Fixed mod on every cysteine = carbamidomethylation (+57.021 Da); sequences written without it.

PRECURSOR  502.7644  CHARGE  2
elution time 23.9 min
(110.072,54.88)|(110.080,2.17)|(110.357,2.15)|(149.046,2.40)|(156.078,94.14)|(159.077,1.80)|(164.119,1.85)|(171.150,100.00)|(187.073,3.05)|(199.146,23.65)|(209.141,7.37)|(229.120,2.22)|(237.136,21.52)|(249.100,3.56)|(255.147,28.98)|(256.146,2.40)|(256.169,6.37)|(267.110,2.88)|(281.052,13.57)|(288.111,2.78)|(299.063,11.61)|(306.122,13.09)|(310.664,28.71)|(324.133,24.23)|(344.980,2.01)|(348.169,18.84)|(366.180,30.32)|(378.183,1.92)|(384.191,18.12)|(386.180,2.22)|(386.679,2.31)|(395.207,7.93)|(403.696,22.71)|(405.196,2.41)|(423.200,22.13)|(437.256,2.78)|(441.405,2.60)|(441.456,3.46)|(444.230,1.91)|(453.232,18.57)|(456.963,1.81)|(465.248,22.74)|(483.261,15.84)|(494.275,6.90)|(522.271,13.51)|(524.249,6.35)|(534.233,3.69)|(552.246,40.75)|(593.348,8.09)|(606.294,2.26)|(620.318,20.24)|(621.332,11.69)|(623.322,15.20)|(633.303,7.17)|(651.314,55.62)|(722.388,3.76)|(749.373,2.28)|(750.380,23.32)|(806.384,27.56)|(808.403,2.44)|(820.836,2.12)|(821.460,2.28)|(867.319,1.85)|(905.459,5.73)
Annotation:
171.150,a2
156.078,y1
110.072,Imm-H
366.180,y3-H2O
255.147,y2
310.664,y5++
806.384,y7
324.133,GEH internal
199.146,b2
750.380,b7
465.248,y4-H2O
403.696,y7++
423.200,VGEH internal
237.136,y2-H2O
620.318,y5
453.232,y8++
384.191,y3
483.261,y4
522.271,b5
306.122,GEH-H2O internal
494.275,a5
256.169,b3
905.459,y8
722.388,a7
249.100,EH-H2O internal
187.073,GE internal
267.110,EH internal
229.120,VE internal
444.230,y8-H2O++
159.077,GE-CO internal
Possible identities:
- VVGEHVEVH: 0.99
Mods: none
Elemental formula: C44H69N13O14
Explained intensity: 72%
Protein: Heat shock protein beta-6 (HSPB6, O14558)
Residues: 92-100
Stretches of unproven order: none

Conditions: The sample under study is from Homo sapiens. Fragmentation: HCD.